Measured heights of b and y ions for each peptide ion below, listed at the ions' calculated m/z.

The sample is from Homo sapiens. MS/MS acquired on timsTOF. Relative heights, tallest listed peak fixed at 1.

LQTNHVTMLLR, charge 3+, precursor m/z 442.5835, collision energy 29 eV
288.203,0.734 y2
297.653,0.520 b5++
401.287,0.561 y3
435.255,0.607 y7++
457.241,0.312 b4
532.328,0.723 y4
542.800,0.422 y9++
576.316,0.405 b10++
594.299,0.133 b5
606.830,0.474 y10++
633.375,0.717 y5
732.444,1.000 y6
794.416,0.532 b7
869.503,0.116 y7
983.545,0.468 y8

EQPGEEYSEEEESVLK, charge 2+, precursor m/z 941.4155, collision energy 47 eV
258.108,0.537 b2
704.383,1.000 y6
833.425,0.412 y7
920.363,0.478 b8
1049.500,0.302 y9
1212.563,0.603 y10
1341.606,0.390 y11

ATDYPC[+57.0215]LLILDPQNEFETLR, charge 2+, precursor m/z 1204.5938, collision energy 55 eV
708.266,1.000 b6
794.404,0.495 y6
821.350,0.320 b7
908.447,0.454 y7
934.434,0.742 b8
1047.518,0.917 b9
1133.559,0.433 y9
1160.602,0.629 b10
1248.585,0.309 y10
1361.670,0.206 y11

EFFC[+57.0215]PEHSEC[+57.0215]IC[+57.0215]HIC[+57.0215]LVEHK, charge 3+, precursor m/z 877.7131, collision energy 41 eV
284.172,0.380 y2
424.187,0.608 b3
449.744,0.608 y7++
518.274,0.603 y8++
584.217,0.560 b4
734.846,0.861 y11++
785.397,1.000 y6
898.482,0.319 y7
975.935,0.777 y15++
1024.461,0.452 y16++
1035.540,0.319 y8
1104.476,0.813 y17++
1109.963,0.398 b17++
1174.484,0.331 b18++
1178.010,0.343 y18++
1243.013,0.518 b19++

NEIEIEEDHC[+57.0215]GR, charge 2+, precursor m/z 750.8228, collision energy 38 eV
244.093,0.564 b2
357.177,0.583 b3
392.171,0.353 y3
486.219,0.692 b4
529.230,1.000 y4
599.304,0.365 b5
644.257,0.731 y5
728.346,0.436 b6
773.299,0.763 y6
857.389,0.468 b7
902.342,0.276 y7
972.416,0.070 b8
1015.426,0.513 y8
1144.469,0.058 y9
1257.553,0.135 y10
1269.505,0.154 b10

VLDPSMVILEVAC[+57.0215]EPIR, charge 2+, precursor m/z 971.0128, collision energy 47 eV
512.271,0.752 b5
514.298,0.516 y4
643.312,0.557 b6
674.329,0.649 y5
742.380,1.000 b7
745.366,0.598 y6
844.435,0.536 y7
968.549,0.485 b9
973.477,0.464 y8
1086.561,0.278 y9
1097.591,0.464 b10

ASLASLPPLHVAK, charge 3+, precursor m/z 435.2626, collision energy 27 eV
272.160,0.639 b3
317.218,1.000 y3
343.198,0.731 b4
381.237,0.815 y7++
437.779,0.750 y8++
454.277,0.509 y4
543.314,0.194 b6
567.361,0.528 y5
664.414,0.676 y6
761.467,0.463 y7
961.583,0.463 y9

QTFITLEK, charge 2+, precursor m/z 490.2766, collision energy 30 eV
389.239,0.483 y3
490.266,1.000 b4
490.287,0.786 y4
603.371,0.821 y5
704.398,0.303 b6
750.440,0.614 y6
851.487,0.297 y7

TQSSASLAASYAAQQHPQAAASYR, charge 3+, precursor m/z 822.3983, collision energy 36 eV
230.114,0.628 b2
317.146,0.321 b3
404.178,0.440 b4
425.214,0.339 y3
432.222,0.347 y8++
475.215,0.545 b5
496.251,0.217 y4
500.752,0.668 y9++
562.247,0.426 b6
567.289,0.094 y5
628.810,0.307 y11++
638.326,0.224 y6
664.329,0.502 y12++
675.331,0.570 b7
699.847,0.422 y13++
746.368,0.574 b8
781.379,0.401 y14++
817.405,0.155 b9
824.895,0.639 y15++
860.414,0.639 y16++
863.437,0.357 y8
895.932,1.000 y17++
904.437,0.235 b10
952.474,0.455 y18++
995.990,0.592 y19++
1000.496,0.191 y9
1020.990,0.386 b21++
1031.509,0.379 y20++
1067.500,0.097 b11
1075.025,0.451 y21++
1118.541,0.884 y22++
1128.554,0.217 y10
1138.537,0.397 b12
1209.575,0.047 b13
1256.613,0.177 y11
1327.650,0.119 y12
1561.751,0.235 y14
1602.751,0.101 b16
1648.783,0.108 y15

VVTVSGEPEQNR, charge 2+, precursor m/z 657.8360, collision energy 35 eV
546.263,0.398 y4
643.316,1.000 y5
672.356,0.073 b7
829.380,0.650 y7
916.412,0.488 y8
1116.528,0.528 y10

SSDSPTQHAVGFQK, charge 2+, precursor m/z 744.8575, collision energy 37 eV
275.171,0.830 y2
377.130,0.795 b4
479.261,1.000 y4
649.367,0.239 y6
786.426,0.614 y7
840.348,0.932 b8
911.385,0.955 b9
914.484,0.648 y8
1010.454,0.534 b10
1015.532,0.955 y9
1067.475,0.625 b11
1112.585,0.409 y10